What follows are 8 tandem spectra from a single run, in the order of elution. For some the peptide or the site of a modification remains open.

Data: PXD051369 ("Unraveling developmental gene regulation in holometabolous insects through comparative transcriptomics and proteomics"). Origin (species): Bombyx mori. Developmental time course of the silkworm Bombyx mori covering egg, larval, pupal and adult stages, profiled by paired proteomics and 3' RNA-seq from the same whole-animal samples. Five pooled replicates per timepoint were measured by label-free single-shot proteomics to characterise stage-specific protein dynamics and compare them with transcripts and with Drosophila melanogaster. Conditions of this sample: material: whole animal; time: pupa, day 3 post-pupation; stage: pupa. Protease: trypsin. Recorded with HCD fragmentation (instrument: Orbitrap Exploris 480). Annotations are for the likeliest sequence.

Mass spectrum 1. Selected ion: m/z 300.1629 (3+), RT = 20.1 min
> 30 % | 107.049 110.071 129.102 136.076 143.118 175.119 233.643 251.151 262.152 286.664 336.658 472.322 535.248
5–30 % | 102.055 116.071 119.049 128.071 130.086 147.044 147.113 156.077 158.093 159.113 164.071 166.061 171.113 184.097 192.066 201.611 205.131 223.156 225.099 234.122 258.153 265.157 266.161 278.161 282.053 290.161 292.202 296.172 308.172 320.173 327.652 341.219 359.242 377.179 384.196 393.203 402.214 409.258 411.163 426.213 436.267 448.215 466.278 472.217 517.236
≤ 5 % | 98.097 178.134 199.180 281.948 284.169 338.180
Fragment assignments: imm(H) at 110.071 | y(1)-NH3 at 158.093 | y(1) at 175.119 | a(2) at 199.180 | y(2) at 262.152 | int(LHS-H2O) at 320.173 | y(6)-H2O++ at 327.652 | y(6)++ at 336.658 | int(LHS) at 338.180 | y(3) at 377.179 | y(7)-H2O++ at 384.196 | y(7)++ at 393.203 | int(HSAD) at 411.163 | y(4) at 448.215 | y(5)-H2O at 517.236 | y(5) at 535.248
Proposed peptide: LLHSADSR
Assignment confidence: 99%
Lower-ranked matches: nothing close
Modified residues: none; Theoretical neutral mass: 897.4668 Da; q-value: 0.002; Protein: mannose-6-phosphate isomerase (101739279, A0A8R2AK72); Position in protein: 24-31

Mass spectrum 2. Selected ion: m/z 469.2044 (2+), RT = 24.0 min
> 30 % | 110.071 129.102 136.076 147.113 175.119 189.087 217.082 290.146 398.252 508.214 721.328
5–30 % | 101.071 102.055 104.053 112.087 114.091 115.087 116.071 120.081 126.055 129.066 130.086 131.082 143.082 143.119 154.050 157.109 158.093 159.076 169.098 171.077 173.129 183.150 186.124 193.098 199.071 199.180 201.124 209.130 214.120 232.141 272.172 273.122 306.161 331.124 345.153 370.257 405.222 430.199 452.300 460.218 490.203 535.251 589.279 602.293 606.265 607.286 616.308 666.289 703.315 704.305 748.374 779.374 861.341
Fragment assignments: no assignments
Proposed peptide: no confident match

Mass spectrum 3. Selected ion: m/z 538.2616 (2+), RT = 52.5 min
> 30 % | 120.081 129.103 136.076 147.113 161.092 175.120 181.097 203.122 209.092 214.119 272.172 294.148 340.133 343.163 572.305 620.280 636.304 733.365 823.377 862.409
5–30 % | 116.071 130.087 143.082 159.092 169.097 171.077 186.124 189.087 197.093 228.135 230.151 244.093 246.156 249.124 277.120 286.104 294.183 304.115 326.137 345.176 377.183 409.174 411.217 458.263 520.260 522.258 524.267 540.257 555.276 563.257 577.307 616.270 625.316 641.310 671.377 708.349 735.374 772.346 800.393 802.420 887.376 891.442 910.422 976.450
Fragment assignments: imm(W) at 159.092 | y(1) at 175.120 | a(2) at 186.124 | b(2)-NH3 at 197.093 | b(2) at 214.119 | b(3)-NH3 at 326.137 | b(3) at 343.163 | y(3) at 377.183 | y(4) at 563.257 | y(5) at 620.280 | y(6) at 733.365 | y(7) at 862.409 | y(8) at 976.450
Proposed peptide: VNEIGWSDR
Assignment confidence: 99%
Lower-ranked matches: nothing close
Modified residues: none; Theoretical neutral mass: 1074.5094 Da; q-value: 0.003

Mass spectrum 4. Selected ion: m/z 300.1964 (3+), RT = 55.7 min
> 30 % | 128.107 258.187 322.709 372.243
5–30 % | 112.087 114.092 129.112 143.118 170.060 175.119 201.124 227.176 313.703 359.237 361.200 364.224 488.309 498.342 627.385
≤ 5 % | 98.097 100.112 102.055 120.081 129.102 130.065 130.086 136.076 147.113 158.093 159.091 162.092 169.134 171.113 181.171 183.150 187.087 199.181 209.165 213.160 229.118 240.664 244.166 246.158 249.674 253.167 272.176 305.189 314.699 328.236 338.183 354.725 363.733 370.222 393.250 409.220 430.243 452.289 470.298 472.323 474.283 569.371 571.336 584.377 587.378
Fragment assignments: y(1)-H2O at 129.102 | y(1)-NH3 at 130.086 | y(1) at 147.113 | a(2) at 199.181 | b(2)-H2O at 209.165 | b(2) at 227.176 | y(4)++ at 244.166 | y(7)++ at 393.250 | y(4)-NH3 at 470.298
Proposed peptide: LLNALINK
Assignment confidence: 20%
Lower-ranked matches: LLNNLIAK (prob. 15%)
Different peptides fit this precursor.

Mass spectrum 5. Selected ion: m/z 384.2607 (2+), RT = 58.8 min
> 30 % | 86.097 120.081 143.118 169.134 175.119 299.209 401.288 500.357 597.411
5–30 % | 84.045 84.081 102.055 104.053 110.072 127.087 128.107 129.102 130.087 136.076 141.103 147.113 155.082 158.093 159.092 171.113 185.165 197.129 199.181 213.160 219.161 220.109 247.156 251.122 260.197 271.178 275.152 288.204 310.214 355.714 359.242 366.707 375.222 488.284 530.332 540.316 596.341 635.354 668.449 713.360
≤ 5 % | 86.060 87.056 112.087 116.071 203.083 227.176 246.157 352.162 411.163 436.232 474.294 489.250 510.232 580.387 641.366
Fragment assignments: imm(L/I) at 86.097 | imm(R-NH3) at 112.087 | a(2) at 143.118 | y(1)-NH3 at 158.093 | int(PV-CO) at 169.134 | b(2) at 171.113 | y(1) at 175.119 | int(VL-CO) at 185.165 | int(PV) at 197.129 | int(LI-CO) at 199.181 | int(VL) at 213.160 | int(LI) at 227.176 | y(2)-NH3 at 271.178 | y(2) at 288.204 | y(5)++ at 299.209 | int(PVL) at 310.214 | y(3) at 401.288 | y(4) at 500.357 | y(5)-NH3 at 580.387 | y(5) at 597.411 | y(6) at 668.449
Proposed peptide: VAPVLIR
Assignment confidence: 95%
Lower-ranked matches: nothing close
Modified residues: none; Theoretical neutral mass: 766.5065 Da; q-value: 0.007; Protein: Glycylpeptide N-tetradecanoyltransferase (101735807, A0A8R2AJZ5); Position in protein: 233-239

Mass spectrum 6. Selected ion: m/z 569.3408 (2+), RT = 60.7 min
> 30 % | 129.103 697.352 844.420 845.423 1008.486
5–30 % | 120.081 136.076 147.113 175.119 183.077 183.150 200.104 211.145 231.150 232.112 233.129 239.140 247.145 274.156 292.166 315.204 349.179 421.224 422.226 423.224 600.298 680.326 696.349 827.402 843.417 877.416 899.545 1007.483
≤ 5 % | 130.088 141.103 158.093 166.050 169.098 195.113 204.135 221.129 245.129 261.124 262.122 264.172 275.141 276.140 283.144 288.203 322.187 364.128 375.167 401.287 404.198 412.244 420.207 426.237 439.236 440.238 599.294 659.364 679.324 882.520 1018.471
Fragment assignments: no assignments
Proposed peptide: not identified

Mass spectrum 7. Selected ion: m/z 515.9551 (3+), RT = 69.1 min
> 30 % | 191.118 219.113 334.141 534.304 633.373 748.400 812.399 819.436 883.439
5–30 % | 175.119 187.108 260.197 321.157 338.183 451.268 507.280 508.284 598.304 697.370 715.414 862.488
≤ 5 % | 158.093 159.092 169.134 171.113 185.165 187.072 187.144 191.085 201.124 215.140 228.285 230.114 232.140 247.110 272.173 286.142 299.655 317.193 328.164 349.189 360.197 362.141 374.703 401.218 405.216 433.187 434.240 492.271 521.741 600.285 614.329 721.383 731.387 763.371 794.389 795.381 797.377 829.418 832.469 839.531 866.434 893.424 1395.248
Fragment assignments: no assignments
Proposed peptide: unidentified
Part of the spectrum fits: FADVM[+15.9949]IYR (2+, m/z 515.75): y(1) at 175.119 | b(2) at 219.113 | b(3) at 334.141 | y(2) at 338.183 | y(3) at 451.268 | y(4) at 598.304 | y(5) at 697.370 | y(6) at 812.399 | y(7) at 883.439

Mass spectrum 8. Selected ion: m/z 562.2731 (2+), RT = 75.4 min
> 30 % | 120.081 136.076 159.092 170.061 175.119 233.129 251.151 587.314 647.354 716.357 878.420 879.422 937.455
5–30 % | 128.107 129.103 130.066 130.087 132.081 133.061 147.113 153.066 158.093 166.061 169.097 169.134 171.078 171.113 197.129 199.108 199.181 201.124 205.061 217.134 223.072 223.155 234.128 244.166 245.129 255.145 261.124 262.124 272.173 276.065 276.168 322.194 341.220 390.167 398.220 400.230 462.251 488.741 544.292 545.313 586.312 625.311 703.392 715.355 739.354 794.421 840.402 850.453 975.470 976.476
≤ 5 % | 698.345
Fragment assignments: imm(Y) at 136.076 | y(1)-NH3 at 158.093 | imm(W) at 159.092 | y(1) at 175.119 | y(2) at 276.168 | y(3) at 462.251 | y(4) at 625.311 | y(5) at 739.354 | y(6) at 840.402 | y(7) at 937.455
Proposed peptide: WPTNYWTR
Assignment confidence: 98%
Lower-ranked matches: nothing close
Modified residues: none; Theoretical neutral mass: 1122.5247 Da; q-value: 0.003; Protein: Triose-phosphate transporter-like protein (TPT, D7R261); Position in protein: 70-77
Likely co-fragmented peptide: FPYEWQPR (2+, m/z 561.77): b(2) at 245.129 | y(2) at 272.173 | y(3) at 400.230 | y(4) at 586.312 | y(5) at 715.355 | y(6) at 878.420 | y(7) at 975.470